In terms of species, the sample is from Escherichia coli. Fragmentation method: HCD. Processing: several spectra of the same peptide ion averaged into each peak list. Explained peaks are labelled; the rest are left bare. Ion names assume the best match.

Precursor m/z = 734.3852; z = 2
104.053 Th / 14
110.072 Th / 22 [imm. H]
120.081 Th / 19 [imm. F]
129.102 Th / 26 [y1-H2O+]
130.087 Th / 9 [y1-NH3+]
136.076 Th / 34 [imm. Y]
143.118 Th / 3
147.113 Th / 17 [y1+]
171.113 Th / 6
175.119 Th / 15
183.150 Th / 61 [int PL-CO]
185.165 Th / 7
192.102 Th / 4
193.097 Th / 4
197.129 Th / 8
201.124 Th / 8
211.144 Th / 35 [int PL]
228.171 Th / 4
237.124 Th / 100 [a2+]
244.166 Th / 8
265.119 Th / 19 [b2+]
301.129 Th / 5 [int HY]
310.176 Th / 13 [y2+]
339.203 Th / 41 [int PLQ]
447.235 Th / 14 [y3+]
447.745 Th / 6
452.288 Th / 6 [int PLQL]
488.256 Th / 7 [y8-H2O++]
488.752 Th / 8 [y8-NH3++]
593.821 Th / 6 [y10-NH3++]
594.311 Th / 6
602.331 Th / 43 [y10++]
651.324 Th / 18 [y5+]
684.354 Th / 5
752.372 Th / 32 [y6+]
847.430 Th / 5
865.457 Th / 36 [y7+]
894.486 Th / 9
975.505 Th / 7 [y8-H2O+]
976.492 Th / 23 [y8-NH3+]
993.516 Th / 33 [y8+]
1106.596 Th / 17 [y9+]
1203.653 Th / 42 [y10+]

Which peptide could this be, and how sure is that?
TYPLQLTGFHYK
P(correct): 99%